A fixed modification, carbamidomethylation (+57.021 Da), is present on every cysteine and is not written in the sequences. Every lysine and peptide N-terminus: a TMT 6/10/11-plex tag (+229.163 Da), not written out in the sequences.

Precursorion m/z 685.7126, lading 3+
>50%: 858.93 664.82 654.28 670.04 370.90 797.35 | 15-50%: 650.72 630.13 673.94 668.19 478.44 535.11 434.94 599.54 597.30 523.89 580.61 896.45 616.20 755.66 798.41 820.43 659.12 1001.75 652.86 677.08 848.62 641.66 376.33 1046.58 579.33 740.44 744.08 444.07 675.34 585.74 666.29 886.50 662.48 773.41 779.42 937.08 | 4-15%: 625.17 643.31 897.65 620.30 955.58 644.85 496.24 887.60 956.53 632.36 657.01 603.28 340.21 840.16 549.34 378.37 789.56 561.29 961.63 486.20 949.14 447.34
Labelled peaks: [(340.21, "y_3 or b_2-H2O"), (486.20, "b_4"), (496.24, "y_4"), (523.89, "b_9^2+"), (580.61, "b_10^2+"), (585.74, "y_10^2+ or y_17^3+"), (597.30, "y_5"), (599.54, "b_5"), (630.13, "b_11^2+"), (650.72, "b_17^3+"), (666.29, "y_6-H2O"), (773.41, "b_7"), (779.42, "y_7-H2O"), (797.35, "y_7"), (798.41, "y_7 M+1"), (858.93, "b_15^2+"), (886.50, "b_8"), (896.45, "y_8"), (897.65, "y_8 M+1"), (1046.58, "b_9")]
Peptide: AGAGLSSLCLVLSTRPHS, probability 0.99
Mods: only the fixed ones
Explained intensity: 35%
Species: Homo sapiens

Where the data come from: The biological material was derived from Homo sapiens. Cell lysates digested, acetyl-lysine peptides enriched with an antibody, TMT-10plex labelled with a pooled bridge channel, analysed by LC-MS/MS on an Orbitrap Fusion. The sample: material: cells; health: high grade serous ovarian cancer; extract: acetyl-lysine peptide enrichment (acetylome); multiplexed conditions: cell line pairs (platinum-sensitive and resistant), carboplatin 8 h, 24 h or vehicle, plus bridge channel. Proteolytic enzyme: trypsin. The spectra come from Orbitrap Fusion, and fragmentation was by CID. MS2 resolution: low (0.5 m/z tolerance).